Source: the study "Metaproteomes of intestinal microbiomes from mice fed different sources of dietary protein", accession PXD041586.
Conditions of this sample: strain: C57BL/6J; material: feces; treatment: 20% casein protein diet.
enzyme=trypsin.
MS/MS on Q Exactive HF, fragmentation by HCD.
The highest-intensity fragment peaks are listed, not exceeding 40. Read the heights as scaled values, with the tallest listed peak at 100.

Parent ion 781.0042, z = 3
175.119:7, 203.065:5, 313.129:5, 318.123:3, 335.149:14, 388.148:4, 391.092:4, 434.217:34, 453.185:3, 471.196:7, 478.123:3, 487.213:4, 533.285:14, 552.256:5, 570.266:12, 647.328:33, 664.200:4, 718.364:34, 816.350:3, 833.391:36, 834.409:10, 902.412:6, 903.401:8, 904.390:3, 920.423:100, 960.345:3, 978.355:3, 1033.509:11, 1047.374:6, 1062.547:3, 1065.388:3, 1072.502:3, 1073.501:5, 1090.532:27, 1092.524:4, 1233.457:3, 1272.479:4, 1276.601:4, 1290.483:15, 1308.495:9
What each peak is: y1 at 175.119; DS internal at 203.065; b3-H2O at 313.129; y2-NH3 at 318.123; y2 at 335.149; SDAN internal at 388.148; C[Carbamidomethyl]DD internal at 391.092; y3 at 434.217; b5-H2O at 471.196; C[Carbamidomethyl]DDS internal at 478.123; y4 at 533.285; b6-H2O at 570.266; y5 at 647.328; y6 at 718.364; y7 at 833.391; y8-H2O at 902.412; y8-NH3 at 903.401; y8 at 920.423; b9-H2O at 960.345; b9 at 978.355; y9 at 1033.509; b10-H2O at 1047.374; b10 at 1065.388; y10-NH3 at 1073.501; y10 at 1090.532; b11-H2O at 1233.457; y11 at 1276.601; b12-H2O at 1290.483; b12 at 1308.495
Matches:
* GSWGTVC[Carbamidomethyl]DDSWGISDANVVC[Carbamidomethyl]R [0.99]
Modifications: carbamidomethylation on C7 and carbamidomethylation on C20 | Precursor mass error: +0.4 ppm | Cleavages seen: 12 of 20 | Protein: Scavenger receptor cysteine-rich domain-containing protein DMBT1 (Dmbt1, Q60997) | Residues: 1529-1549 | Residues whose order the peaks leave open: G1-D9